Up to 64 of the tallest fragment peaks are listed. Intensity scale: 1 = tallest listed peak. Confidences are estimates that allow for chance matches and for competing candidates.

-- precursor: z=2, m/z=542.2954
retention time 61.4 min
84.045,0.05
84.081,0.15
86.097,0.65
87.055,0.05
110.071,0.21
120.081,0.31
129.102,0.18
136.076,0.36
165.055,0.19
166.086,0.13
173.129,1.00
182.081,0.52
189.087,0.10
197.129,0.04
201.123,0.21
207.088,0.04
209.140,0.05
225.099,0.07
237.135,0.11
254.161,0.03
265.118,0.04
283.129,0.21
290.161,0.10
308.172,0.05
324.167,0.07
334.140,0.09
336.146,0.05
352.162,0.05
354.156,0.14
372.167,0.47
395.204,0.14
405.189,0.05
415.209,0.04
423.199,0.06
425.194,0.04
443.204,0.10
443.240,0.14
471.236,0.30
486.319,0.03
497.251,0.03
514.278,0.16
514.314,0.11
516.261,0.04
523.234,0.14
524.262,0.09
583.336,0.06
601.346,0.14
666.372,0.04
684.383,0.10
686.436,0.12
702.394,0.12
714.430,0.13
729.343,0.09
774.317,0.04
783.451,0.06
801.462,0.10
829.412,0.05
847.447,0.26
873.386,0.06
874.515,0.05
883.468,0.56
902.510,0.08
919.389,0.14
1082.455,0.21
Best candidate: SLPRFISTY (prob. 99%)
Modified residues: none
Theoretical neutral mass: 1082.5760 Da
Bond coverage: 5 of 8
Protein: Inositol 1,4,5-triphosphate receptor associated 2 (IRAG2, Q12912)
Residues whose order the peaks leave open: S1-L2, P3-F5
Fragment ions:
86.10: immonium L/I
120.08: immonium F
136.08: immonium Y
173.13: a2
182.08: y1
189.09: int ST
201.12: b2
254.16: int PR
265.12: y2-H2O
283.13: y2
514.31: int LPRF
583.34: b5-H2O
601.35: b5
686.44: a6
702.39: int PRFIST
714.43: b6
783.45: b7-H2O
801.46: b7
874.52: a8
883.47: y7
902.51: b8

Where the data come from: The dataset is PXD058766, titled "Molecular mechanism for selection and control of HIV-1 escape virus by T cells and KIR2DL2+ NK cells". Species in the dataset: Homo sapiens and Human immunodeficiency virus 1. Digestion enzyme: none used. MS/MS acquired on Q Exactive HF.